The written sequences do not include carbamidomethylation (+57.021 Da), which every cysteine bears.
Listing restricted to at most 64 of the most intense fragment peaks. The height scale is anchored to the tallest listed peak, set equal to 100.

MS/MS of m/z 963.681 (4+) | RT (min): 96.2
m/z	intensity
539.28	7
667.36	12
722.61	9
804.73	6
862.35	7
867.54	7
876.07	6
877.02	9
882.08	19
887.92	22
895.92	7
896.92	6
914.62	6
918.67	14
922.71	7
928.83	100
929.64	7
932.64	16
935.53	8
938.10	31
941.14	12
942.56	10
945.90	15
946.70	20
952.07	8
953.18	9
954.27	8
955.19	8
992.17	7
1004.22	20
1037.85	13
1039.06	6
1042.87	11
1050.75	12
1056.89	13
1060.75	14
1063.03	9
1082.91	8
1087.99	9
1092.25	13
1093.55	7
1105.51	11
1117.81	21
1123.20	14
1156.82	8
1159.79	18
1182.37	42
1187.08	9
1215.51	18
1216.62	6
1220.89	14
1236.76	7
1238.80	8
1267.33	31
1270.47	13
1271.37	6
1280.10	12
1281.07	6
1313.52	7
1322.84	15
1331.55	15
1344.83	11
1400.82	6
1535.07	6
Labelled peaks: {"539.28": "y(4)", "667.36": "y(5) +Q", "867.54": "y(7) +TV", "1313.52": "y(11)", "935.53": "y(16)(2+)", "1187.08": "y(20)(2+)", "918.67": "b(16)(2+)", "992.17": "b(17)(2+) +F", "1042.87": "b(18)(2+) +T", "1092.25": "b(19)(2+) +V", "1156.82": "b(20)(2+) +E", "1220.89": "b(21)(2+) +Q", "1270.47": "b(22)(2+) +V", "1105.51": "b(29)(3+)", "1159.79": "b(30)(3+) +Y", "1093.55": "y(9)-18", "1123.20": "y(19)(2+) or y(29)(3+)"}
Best hit: HQYGHAFYDSASDQDIFTVEQVDSDETVQYTQK
Estimated probability: 0.99
Mods: none
Chemical formula: C168H239N43O62
Explained intensity: 21%
Bond coverage: 12 of 32
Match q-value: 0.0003
Protein: Cell division protein FtsA (ftsA, P63764)
Neutral mass: 3850.695 Da
Order not shown by the fragments: H1-D13, Q14-I16, D23-E26, T27-V28, T31-K33

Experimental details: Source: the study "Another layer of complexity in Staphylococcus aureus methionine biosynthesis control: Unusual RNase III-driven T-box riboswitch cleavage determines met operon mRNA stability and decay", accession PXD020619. organism=Staphylococcus aureus subsp. aureus str. Newman. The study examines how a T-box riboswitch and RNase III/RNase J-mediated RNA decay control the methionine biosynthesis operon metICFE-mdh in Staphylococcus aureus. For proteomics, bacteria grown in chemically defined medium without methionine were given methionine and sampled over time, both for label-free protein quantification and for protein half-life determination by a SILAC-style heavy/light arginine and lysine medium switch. Conditions of this sample: strain: Newman; material: cells; medium: chemically defined medium without methionine; treatment: methionine addition after methionine deprivation; dose: 10 mM methionine; time: 60 min after methionine addition; method: Orbitrap Elite, label-free. Proteins were subjected to digestion with trypsin. Ions fragmented via CID. Fragment masses are of low resolution, good to about 0.5 m/z.